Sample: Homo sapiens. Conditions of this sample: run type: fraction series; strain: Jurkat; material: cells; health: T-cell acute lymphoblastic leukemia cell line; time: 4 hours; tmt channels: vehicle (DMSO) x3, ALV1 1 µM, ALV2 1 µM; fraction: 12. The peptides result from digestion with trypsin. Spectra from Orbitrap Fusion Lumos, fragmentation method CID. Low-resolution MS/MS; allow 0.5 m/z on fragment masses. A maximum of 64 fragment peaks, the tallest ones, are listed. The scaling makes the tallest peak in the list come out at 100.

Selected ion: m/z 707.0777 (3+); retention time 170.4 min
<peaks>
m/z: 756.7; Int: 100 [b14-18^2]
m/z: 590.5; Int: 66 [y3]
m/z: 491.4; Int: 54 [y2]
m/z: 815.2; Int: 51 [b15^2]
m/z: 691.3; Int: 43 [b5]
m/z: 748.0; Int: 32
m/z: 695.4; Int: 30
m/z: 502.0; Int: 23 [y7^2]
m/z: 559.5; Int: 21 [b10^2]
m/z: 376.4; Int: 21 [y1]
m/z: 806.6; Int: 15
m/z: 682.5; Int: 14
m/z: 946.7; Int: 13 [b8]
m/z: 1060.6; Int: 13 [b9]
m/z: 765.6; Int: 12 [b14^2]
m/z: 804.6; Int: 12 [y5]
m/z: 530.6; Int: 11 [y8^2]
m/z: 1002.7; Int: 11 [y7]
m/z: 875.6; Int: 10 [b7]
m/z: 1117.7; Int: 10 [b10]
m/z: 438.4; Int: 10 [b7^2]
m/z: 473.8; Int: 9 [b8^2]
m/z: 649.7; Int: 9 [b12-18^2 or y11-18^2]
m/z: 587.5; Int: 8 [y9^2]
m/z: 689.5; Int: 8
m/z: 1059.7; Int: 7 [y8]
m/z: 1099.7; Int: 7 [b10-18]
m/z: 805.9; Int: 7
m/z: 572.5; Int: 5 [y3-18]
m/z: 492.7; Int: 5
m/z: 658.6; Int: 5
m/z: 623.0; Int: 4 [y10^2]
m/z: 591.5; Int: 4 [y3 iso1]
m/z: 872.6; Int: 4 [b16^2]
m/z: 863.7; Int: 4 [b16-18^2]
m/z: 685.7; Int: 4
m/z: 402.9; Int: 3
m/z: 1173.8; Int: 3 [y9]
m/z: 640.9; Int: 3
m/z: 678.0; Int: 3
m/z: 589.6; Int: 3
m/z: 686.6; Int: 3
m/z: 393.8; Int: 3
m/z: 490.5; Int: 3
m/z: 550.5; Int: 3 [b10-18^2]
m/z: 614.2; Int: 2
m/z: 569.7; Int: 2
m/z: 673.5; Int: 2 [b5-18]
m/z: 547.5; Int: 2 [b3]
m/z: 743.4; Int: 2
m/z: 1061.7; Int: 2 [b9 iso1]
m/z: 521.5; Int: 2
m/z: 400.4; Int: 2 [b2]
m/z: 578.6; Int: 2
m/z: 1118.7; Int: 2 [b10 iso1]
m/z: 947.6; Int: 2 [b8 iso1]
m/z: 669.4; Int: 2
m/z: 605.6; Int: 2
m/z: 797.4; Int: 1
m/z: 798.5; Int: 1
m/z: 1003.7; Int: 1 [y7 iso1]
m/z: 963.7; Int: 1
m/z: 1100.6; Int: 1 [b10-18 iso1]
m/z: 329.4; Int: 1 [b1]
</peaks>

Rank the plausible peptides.
[+229.1629]-VAFGSLAANGPTTLVDK[+229.1629]
Confidence: almost certain

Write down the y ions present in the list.
y1, y2, y3, y5, y7, y8, y9 and y10.

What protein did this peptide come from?
Nuclear pore complex protein Nup50 (NUP50, Q9UKX7), residues 111 to 127.